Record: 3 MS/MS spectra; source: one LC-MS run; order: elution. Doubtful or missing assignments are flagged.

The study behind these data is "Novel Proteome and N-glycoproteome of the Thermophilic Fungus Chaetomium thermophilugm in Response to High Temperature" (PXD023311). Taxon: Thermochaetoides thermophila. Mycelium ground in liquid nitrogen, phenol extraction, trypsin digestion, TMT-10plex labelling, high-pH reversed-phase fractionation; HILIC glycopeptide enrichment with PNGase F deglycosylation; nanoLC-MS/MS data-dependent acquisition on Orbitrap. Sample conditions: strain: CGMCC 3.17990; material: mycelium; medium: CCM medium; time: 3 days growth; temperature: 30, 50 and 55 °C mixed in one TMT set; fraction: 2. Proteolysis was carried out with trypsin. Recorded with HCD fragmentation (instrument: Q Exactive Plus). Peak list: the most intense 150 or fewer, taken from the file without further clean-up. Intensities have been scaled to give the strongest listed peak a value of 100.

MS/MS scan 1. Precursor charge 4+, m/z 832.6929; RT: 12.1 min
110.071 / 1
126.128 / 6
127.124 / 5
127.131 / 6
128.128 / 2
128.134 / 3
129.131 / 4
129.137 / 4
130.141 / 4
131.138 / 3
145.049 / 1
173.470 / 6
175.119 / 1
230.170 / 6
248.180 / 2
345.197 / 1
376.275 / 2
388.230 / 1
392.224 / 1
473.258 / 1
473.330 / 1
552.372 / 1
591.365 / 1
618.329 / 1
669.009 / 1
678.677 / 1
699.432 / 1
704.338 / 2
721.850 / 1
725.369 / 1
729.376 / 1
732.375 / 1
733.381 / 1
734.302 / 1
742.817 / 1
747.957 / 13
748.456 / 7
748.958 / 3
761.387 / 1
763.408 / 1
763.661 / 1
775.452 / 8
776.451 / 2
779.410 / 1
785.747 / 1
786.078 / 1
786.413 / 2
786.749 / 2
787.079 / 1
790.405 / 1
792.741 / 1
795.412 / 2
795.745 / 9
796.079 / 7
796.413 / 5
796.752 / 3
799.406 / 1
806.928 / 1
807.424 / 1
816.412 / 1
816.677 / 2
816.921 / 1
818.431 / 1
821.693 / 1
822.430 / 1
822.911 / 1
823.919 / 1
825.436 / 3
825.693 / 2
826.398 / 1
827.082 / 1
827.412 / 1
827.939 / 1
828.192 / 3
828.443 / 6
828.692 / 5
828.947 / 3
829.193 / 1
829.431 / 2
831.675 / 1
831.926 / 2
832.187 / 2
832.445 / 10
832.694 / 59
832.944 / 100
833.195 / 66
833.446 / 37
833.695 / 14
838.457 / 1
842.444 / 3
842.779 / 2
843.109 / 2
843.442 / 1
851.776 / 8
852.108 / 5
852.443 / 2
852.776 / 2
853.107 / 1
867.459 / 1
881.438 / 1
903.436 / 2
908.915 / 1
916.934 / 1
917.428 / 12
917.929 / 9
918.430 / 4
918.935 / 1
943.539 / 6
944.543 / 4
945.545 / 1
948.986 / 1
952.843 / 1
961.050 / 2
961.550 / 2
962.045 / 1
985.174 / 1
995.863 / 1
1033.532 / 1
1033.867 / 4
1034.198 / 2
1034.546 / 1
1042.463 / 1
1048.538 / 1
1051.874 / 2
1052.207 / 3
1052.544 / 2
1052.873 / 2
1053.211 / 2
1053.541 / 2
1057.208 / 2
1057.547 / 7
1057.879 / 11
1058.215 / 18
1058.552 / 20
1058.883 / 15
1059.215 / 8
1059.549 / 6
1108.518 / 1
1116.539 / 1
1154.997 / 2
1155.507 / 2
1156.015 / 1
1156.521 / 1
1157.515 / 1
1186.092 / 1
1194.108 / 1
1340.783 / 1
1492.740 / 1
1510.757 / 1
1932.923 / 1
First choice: [+229.1629]-N[+0.9840]QQQSSSSSSRPSQNPPK[+229.1629]PAPSSQK[+229.1629]
Conf.: 98%
Theoretical neutral mass: 3326.7423 Da; Matched intensity: 67%; Protein: Putative signal recognition particle protein (CTHT_0006870, G0RYJ0); Taxon: Chaetomium thermophilum; Observed mass: 3326.742 Da
Marked peaks: 832.944 precursor++++ 13C, 833.195 precursor++++ 13C2, 832.694 precursor++++, 833.446 precursor++++ 13C3, 747.957 y10++, 917.428 b15++, 795.745 b18+++, 917.929 b15++ 13C, 851.776 b20+++, 775.452 y5, 796.079 b18+++ 13C, 748.456 y10++ 13C, 126.128 tag reporter, 943.539 y7, 828.443 precursor-NH3++++, 127.131 tag reporter, 230.170 whole tag, 852.108 b20+++ 13C, 828.692 precursor-NH3++++ 13C, 127.124 tag reporter, 796.413 b18+++ 13C2, 918.430 b15++ 13C2, 129.137 tag reporter, 130.141 tag reporter, 944.543 y7 13C, 129.131 tag reporter, 748.958 y10++ 13C2, 128.134 tag reporter, 796.752 b18+++ 13C3, 131.138 tag reporter, 828.947 precursor-NH3++++ 13C2, 828.192 precursor-H2O++++, 852.776 b20+++ 13C3, 961.050 y14++, 128.128 tag reporter, 776.451 y5 13C, 376.275 y1, 961.550 y14++ 13C, 852.443 b20+++ 13C2, 704.338 b11++, 903.436 b6, 829.193 precursor-NH3++++ 13C3, 816.412 b5, 729.376 b4, 388.230 y5++, 699.432 y9++, 962.045 y14++ 13C2, 918.935 b15++ 13C3, 345.197 b1, 908.915 b15-NH3++, 945.545 y7 13C2, 552.372 int(PPK[+229.1629]), 473.258 b2, 591.365 y3

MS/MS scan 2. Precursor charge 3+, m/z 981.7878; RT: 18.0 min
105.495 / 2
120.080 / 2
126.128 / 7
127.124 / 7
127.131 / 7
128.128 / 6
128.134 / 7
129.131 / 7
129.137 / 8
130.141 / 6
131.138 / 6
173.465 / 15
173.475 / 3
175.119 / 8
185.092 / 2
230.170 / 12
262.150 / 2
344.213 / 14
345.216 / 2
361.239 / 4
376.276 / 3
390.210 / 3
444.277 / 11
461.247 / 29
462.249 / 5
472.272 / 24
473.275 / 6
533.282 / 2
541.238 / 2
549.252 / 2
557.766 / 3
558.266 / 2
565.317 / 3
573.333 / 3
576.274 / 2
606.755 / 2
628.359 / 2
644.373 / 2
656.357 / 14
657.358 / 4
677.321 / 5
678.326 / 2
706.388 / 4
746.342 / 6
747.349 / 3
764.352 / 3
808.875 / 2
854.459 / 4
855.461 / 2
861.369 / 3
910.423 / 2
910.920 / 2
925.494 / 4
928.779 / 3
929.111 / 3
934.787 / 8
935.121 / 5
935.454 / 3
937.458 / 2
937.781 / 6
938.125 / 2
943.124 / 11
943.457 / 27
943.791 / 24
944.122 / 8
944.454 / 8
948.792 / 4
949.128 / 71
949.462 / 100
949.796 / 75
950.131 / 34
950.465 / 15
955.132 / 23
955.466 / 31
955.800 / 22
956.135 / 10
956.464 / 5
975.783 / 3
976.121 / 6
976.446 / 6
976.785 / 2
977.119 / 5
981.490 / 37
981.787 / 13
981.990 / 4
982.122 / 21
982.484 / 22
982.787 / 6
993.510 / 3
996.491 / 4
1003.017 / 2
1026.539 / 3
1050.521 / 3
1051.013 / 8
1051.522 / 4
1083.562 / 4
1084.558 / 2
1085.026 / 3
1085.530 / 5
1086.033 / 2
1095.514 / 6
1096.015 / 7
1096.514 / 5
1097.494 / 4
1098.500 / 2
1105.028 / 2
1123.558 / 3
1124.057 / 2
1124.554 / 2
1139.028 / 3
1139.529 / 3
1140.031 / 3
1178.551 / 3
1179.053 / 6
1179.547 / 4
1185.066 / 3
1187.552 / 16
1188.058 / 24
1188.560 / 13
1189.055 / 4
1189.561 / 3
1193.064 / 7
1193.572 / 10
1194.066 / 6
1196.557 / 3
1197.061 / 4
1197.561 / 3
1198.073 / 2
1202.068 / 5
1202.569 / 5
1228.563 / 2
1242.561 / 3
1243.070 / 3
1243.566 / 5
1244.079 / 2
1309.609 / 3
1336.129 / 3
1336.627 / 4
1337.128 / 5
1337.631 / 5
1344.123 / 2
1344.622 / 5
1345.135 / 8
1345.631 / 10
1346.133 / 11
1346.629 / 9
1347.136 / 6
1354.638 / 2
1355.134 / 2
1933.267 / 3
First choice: [+229.1629]-NQPSPTATGFSGATANPRDS[+79.9663]TDAQSR
Conf.: 98%
Theoretical neutral mass: 2942.3359 Da; Matched intensity: 59%; Protein: FCP1 homology domain-containing protein (CTHT_0056880, G0SCE0); Taxon: Chaetomium thermophilum; Observed mass: 2942.342 Da
Marked peaks: 949.462 precursor-H3PO4+++ 13C, 949.796 precursor-H3PO4+++ 13C2, 949.128 precursor-H3PO4+++, 950.131 precursor-H3PO4+++ 13C3, 461.247 y4, 1188.058 y24-H3PO4++ 13C, 472.272 b2, 982.122 precursor+++ 13C, 1187.552 y24-H3PO4++, 344.213 b1, 656.357 b4, 1188.560 y24-H3PO4++ 13C2, 981.787 precursor+++, 230.170 whole tag, 444.277 a2, 1193.572 b22-H3PO4++ 13C, 175.119 y1, 129.137 tag reporter, 128.134 tag reporter, 127.131 tag reporter, 1193.064 b22-H3PO4++, 127.124 tag reporter, 129.131 tag reporter, 126.128 tag reporter, 1096.015 y22-H3PO4++ 13C, 746.342 y7-H3PO4, 131.138 tag reporter, 128.128 tag reporter, 1194.066 b22-H3PO4++ 13C2, 1095.514 y22-H3PO4++, 976.121 precursor-H2O+++ 13C, 473.275 b2 13C, 130.141 tag reporter, 1085.530 b20-H3PO4++ 13C, 462.249 y4 13C, 677.321 y6, 1337.631 b25-H3PO4++ 13C3, 1337.128 b25-H3PO4++ 13C2, 1096.514 y22-H3PO4++ 13C2, 925.494 b7, 1336.627 b25-H3PO4++ 13C, 854.459 b6, 1189.055 y24-H3PO4++ 13C3, 1083.562 b9, 657.358 b4 13C, 1139.529 y23-H3PO4++ 13C, 1050.521 b19++, 557.766 y10-H3PO4++, 1085.026 b20-H3PO4++, 390.210 y3, 1139.028 y23-H3PO4++, 1140.031 y23-H3PO4++ 13C2, 975.783 precursor-H2O+++, 747.349 y7-H3PO4 13C, 1026.539 b8, 1336.129 b25-H3PO4++, 861.369 y8-H3PO4, 120.080 immonium F, 262.150 y2, 606.755 y10++, 910.920 y18-H3PO4++ 13C, 678.326 y6 13C, 576.274 y5, 855.461 b6 13C, 345.216 b1 13C, 1086.033 b20-H3PO4++ 13C2, 628.359 a4, 1228.563 y11-H3PO4, 558.266 y10-H3PO4++ 13C, 185.092 int(PS), 1084.558 b9 13C, 910.423 y18-H3PO4++

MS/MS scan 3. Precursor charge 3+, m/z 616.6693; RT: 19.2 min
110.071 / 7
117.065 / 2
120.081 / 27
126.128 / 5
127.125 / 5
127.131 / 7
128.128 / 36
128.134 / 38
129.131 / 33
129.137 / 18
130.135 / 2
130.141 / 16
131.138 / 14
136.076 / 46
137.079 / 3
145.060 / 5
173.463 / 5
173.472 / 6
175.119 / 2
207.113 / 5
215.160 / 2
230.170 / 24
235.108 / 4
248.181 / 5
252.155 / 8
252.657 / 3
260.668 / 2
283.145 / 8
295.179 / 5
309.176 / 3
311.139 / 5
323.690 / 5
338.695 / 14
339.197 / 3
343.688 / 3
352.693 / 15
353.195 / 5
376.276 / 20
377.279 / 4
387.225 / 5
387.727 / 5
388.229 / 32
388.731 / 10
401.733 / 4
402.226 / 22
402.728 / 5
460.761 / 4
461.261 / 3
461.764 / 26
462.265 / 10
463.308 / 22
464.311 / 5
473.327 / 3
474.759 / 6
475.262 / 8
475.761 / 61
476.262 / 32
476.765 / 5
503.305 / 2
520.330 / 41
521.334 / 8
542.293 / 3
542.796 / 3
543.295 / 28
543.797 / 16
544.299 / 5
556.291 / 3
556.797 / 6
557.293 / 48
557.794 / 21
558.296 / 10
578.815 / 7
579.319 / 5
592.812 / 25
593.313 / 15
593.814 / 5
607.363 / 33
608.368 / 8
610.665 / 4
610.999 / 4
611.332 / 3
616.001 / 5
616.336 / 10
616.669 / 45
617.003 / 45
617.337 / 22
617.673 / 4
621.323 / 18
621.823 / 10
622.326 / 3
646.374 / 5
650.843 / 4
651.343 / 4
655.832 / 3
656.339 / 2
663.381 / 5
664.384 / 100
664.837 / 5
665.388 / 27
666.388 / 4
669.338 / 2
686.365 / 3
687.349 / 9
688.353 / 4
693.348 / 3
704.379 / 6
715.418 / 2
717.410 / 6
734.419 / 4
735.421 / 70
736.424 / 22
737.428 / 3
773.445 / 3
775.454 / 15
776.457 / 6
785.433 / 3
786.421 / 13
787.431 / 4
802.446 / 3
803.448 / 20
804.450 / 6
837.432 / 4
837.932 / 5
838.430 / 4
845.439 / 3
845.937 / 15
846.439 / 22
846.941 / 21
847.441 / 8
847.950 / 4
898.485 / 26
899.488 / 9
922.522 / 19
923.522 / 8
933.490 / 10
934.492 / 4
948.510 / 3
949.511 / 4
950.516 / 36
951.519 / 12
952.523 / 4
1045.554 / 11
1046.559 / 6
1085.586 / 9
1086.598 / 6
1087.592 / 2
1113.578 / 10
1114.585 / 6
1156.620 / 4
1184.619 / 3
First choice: no reliable match
Observed mass: 1846.986 Da